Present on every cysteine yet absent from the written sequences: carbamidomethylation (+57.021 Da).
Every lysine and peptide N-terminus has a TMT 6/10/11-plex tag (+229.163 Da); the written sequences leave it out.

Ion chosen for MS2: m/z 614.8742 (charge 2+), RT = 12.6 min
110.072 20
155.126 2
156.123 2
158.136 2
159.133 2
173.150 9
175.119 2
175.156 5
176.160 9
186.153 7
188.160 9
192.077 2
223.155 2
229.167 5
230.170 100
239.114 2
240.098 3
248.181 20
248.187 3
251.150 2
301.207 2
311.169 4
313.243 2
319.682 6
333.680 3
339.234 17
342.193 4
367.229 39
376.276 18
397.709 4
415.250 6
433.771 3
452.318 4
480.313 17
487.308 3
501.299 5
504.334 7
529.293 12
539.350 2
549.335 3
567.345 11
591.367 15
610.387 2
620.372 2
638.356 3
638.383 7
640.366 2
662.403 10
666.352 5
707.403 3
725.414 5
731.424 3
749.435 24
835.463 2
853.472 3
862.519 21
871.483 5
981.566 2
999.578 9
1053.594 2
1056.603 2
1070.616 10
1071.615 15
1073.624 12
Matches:
* HLSASQK (prob. 0.99)
Modifications: only the fixed ones; Elemental formula: C48[13C]8H95N13[15N]2O15; Calculated mass: 1227.7341 Da; Error: -0.2 ppm; Matched intensity: 62%; Backbone bonds with an ion: 6 of 6; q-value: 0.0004; Protein: Cytochrome c oxidase subunit 4 isoform 1, mitochondrial (COX4I1, P13073); Location: 54-60; Precursor neutral mass: 1227.734 Da
Ion assignments: 110.07 (immonium H) | 230.17 (intact tag) | 339.23 (a1) | 367.23 (b1) | 376.28 (y1) | 452.32 (a2) | 480.31 (b2) | 487.31 (y2-NH3) | 504.33 (y2) | 539.35 (a3) | 549.34 (b3-H2O) | 567.35 (b3) | 591.37 (y3) | 610.39 (a4) | 620.37 (b4-H2O) | 638.38 (b4) | 662.40 (y4) | 707.40 (b5-H2O) | 725.41 (b5) | 731.42 (y5-H2O) | 749.44 (y5) | 835.46 (b6-H2O) | 853.47 (b6) | 862.52 (y6)

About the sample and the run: Sampled organism(s): Homo sapiens. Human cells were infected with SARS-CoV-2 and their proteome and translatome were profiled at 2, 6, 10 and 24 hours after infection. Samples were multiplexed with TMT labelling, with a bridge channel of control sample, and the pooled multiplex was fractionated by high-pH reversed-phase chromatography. Digested with trypsin. Instrument = Q Exactive HF; fragmentation = HCD.